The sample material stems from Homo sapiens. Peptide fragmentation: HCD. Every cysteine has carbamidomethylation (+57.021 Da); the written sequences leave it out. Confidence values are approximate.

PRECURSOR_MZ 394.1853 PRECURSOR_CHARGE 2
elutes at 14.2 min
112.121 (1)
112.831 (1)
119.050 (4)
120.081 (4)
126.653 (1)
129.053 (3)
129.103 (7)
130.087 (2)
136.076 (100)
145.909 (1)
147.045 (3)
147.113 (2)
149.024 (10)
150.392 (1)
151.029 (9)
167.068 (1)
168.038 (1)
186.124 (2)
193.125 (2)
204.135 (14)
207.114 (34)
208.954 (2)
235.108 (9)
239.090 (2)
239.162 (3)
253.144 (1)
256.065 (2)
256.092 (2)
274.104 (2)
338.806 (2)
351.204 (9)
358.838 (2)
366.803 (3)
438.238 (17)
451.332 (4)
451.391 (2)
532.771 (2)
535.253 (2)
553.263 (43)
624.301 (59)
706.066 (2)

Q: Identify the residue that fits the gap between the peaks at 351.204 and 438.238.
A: The residue matching the gap of 87.034 is serine (S), residue mass 87.032.

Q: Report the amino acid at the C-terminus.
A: Lysine, i.e. K.

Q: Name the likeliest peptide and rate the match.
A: YADSFGK [near certain]

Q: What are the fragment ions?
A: {"y1": 147.11, "y2": 204.14, "y3": 351.20, "y4": 438.24, "y5": 553.26, "y6": 624.30, "b2": 235.11, "y1-H2O": 129.10, "y1-NH3": 130.09, "y2-H2O": 186.12, "y5-H2O": 535.25, "a2": 207.11, "internal ADS-H2O": 256.09, "internal ADS": 274.10, "Imm-F": 120.08, "Imm-Y": 136.08}

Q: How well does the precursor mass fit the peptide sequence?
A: Since the calculated m/z is 394.1847, the error works out to +1.6 ppm.